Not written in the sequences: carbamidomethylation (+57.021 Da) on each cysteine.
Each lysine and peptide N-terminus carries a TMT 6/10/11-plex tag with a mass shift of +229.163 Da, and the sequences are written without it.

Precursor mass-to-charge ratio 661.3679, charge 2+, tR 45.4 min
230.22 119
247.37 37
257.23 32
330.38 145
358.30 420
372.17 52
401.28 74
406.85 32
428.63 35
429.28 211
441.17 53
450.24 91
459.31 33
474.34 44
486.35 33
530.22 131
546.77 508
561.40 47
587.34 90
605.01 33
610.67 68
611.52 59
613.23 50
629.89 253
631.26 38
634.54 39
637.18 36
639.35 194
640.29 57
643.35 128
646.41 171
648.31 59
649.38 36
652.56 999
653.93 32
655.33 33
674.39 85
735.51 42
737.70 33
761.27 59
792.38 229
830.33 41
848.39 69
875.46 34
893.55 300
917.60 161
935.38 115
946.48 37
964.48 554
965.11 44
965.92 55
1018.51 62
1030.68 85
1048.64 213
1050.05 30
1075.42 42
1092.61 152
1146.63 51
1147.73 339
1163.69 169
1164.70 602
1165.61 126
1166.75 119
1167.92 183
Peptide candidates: {"QATGSSSSLVR": "confident, 99%"}
Modified residues: only the fixed ones; Chemical formula: C51[13C]4H97N16[15N]O20; Theoretical neutral mass: 1320.7200 Da; Precursor error: +0.9 ppm; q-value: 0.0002; Precursor neutral mass: 1320.721 Da
Fragment matches:
257.23  y2-NH3
330.38  a1
358.30  b1
401.28  a2
429.28  b2
474.34  y4
530.22  b3
561.40  y5
587.34  b4
631.26  y6-NH3
646.41  a5
648.31  y6
652.56  prec-H2O++
674.39  b5
735.51  y7
761.27  b6
792.38  y8
830.33  b7-H2O
848.39  b7
875.46  y9-H2O
893.55  y9
917.60  b8-H2O
935.38  b8
946.48  y10-H2O
964.48  y10
1030.68  b9-H2O
1048.64  b9
1147.73  b10

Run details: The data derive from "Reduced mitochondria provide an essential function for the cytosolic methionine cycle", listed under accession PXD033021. Species of origin: Paratrimastix pyriformis. Recorded for this sample: material: cells; tmt channels: differential centrifugation subcellular fractions (LOPIT). The digest was prepared with trypsin. The fragmentation method was CID, and the measurements were made on Orbitrap Fusion. Expect fragment mass errors of up to 0.5 m/z.